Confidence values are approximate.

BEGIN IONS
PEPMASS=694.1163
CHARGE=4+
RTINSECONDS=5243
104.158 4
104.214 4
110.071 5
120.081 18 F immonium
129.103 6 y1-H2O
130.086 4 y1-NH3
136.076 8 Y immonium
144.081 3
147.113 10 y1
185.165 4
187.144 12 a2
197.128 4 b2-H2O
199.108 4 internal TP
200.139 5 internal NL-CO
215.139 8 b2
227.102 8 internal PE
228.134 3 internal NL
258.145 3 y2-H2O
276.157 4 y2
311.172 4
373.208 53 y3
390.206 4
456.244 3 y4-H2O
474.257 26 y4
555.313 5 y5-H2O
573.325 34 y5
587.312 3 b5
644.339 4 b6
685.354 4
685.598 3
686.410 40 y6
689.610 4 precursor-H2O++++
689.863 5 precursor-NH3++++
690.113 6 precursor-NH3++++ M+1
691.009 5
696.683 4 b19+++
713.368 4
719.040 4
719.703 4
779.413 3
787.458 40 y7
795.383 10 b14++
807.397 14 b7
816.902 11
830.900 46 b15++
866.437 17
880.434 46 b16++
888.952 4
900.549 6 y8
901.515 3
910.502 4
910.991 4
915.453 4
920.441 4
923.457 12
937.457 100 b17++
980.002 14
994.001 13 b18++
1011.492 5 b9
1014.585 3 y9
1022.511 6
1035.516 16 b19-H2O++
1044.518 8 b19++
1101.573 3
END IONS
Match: TIRSEGYFGMYRGAAVNLTLVTPEK
Certainty: confident, 99%
Modified residues: none
Formula: C124H197N33O37S
Calculated mass: 2772.4269 Da
Error: +3.3 ppm
Bonds covered: 16 of 24
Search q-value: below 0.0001
Protein match: Mitochondrial glutamate carrier 1 (Slc25a22, Q9D6M3)
Position in protein: 56-80
Species: Mus musculus
Order not shown by the fragments: T1-I2, R3-E5, F8-G9, M10-A14

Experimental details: The material is from Mus musculus. Recorded for this sample: strain: C57BL/10J; extract: SDS lysate, MED FASP LysC and trypsin digest. Digested with trypsin. Spectra from Q Exactive HF, fragmentation method HCD.